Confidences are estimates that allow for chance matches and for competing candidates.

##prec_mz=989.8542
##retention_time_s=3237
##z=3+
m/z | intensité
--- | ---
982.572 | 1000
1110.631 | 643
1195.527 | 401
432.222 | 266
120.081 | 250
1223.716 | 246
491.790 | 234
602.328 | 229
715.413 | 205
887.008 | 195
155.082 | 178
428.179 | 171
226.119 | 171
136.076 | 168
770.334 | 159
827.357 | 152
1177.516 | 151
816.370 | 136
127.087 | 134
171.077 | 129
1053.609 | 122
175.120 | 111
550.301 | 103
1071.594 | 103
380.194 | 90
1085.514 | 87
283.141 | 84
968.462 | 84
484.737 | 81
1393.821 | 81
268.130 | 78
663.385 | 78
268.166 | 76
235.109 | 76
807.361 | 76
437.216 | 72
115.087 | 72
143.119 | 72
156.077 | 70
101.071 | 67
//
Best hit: GPSGEP[Oxidation]GTAGPP[Oxidation]GTPGPQGLLGAPGILGLP[Oxidation]GSR
ID confidence: outside chance, 35%
Precursor neutral mass: 2966.541 Da
Identified fragments: y1 = 175.120, y4 = 432.222, y6 = 602.328, y7 = 715.413, y10 = 982.572, y10^2 = 491.790, y11 = 1053.609, y12 = 1110.631, y13 = 1223.716, y15 = 1393.821, y19^2 = 887.008, b2 = 155.082, b5 = 428.179, b9 = 770.334, b10 = 827.357, b14 = 1195.527, b14-H2O = 1177.516, a2 = 127.087, internal P[Oxidation]G = 171.077, internal PQ = 226.119, internal GPP[Oxidation] = 268.130, internal PGI = 268.166, internal GPQ = 283.141, internal PGPQ = 380.194, internal PGPQG = 437.216, internal PGPQGL = 550.301, Q immonium = 101.071

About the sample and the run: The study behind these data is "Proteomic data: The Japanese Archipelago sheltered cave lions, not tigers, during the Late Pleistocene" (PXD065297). Enzyme: trypsin. Spectra were recorded on Orbitrap Exploris 480 using HCD fragmentation.